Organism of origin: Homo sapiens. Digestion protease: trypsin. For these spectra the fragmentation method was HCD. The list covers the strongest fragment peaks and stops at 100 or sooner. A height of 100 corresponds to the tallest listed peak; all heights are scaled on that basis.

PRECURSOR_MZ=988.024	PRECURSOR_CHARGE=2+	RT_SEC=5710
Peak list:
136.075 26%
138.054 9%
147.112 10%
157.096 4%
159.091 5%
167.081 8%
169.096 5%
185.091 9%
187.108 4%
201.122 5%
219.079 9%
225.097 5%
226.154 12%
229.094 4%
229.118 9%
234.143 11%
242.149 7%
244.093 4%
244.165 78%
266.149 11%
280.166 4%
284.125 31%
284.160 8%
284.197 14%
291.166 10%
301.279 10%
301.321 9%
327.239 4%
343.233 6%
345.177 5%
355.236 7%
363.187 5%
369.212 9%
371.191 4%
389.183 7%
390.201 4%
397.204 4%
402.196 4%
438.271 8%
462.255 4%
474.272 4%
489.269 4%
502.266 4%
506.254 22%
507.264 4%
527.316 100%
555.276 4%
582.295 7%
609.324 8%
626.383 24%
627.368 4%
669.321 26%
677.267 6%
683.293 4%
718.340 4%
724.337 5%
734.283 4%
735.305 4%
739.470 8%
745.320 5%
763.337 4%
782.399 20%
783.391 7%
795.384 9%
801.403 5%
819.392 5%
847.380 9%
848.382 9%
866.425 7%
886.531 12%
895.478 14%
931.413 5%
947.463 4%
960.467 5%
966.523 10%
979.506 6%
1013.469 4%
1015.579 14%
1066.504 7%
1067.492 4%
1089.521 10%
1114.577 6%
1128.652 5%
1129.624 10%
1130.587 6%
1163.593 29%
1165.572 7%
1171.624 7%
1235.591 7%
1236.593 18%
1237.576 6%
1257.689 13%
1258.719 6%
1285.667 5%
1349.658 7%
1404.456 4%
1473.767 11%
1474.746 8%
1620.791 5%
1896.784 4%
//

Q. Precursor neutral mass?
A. The calculation (m/z − 1.00728) × 2 returns 1974.033 Da.

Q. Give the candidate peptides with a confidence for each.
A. {"LGIAM(+15.99)SEEIEFIVPSVPK": "99%"}

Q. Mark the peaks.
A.
y1: 147.112
y2-H2O: 226.154
int. GIA: 242.149
y2: 244.165
int. VPS-H2O: 266.149
int. VPS: 284.160
b3: 284.197
a4: 327.239
y3: 343.233
b4: 355.236
int. GIAM(+15.99): 389.183
int. IEF: 390.201
b5-CH4SO: 438.271
a5: 474.272
int. EFIV: 489.269
b5: 502.266
y5: 527.316
y6: 626.383
b7: 718.340
y7: 739.470
a8: 819.392
b8: 847.380
b8 M+1: 848.382
y8: 886.531
b9: 960.467
parent-NH3++: 979.506
y9: 1015.579
b10: 1089.521
y10: 1128.652
b11: 1236.593
y11: 1257.689
b12-CH4SO: 1285.667
b12: 1349.658
y13: 1473.767
y14: 1620.791

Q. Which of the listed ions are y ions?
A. y1, y2, y3, y5, y6, y7, y8, y9, y10, y11, y13 and y14.

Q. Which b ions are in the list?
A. b3, b4, b5, b7, b8, b9, b10, b11 and b12.